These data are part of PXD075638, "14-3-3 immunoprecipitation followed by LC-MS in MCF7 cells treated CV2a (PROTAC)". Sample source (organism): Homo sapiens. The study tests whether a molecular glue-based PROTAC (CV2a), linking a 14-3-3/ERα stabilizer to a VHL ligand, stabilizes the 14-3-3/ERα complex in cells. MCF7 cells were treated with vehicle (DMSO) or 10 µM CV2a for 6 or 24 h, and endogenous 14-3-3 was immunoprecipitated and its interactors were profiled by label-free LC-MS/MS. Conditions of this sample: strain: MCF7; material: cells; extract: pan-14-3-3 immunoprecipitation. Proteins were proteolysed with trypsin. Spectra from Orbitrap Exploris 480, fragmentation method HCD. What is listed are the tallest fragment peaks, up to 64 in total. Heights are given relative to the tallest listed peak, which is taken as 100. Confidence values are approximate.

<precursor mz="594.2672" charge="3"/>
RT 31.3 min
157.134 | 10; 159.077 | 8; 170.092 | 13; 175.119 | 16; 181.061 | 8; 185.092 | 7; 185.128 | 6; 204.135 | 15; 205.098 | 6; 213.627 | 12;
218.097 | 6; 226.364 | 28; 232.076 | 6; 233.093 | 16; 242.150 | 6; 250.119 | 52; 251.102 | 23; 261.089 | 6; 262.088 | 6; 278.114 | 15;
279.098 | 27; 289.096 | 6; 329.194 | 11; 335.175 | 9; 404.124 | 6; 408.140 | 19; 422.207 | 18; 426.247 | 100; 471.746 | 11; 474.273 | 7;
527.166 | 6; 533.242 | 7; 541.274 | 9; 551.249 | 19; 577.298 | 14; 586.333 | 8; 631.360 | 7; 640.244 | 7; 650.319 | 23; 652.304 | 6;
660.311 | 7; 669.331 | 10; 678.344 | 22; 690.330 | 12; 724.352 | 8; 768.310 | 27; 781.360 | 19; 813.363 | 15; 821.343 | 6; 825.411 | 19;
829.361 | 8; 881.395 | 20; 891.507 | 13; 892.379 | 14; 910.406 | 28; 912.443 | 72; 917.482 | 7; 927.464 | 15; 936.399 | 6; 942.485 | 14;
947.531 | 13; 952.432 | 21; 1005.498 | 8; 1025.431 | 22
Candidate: DC(cam)NHLGALAC(cam)QDPPGR [very strong]
Formula: C71H113N25O25S2 | Intensity explained: 26% | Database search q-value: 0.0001 | Protein match: Microtubule cross-linking factor 2 (MTCL2, O94964) | Protein's organism: Homo sapiens | Measured neutral mass: 1779.780 Da | Order not fixed by the main ion series: D1-H4, L5-A7, P14-G15
Fragment matches: 426.247: y4, 768.310: b7, 952.432: b9, 881.395: b8, 175.119: y1, 213.627: y4^2, 329.194: y3, 669.331: y6, 541.274: y5, 829.361: y7, 404.124: C(cam)QD internal, 242.150: LGA internal, 527.166: b4, 652.304: y6-NH3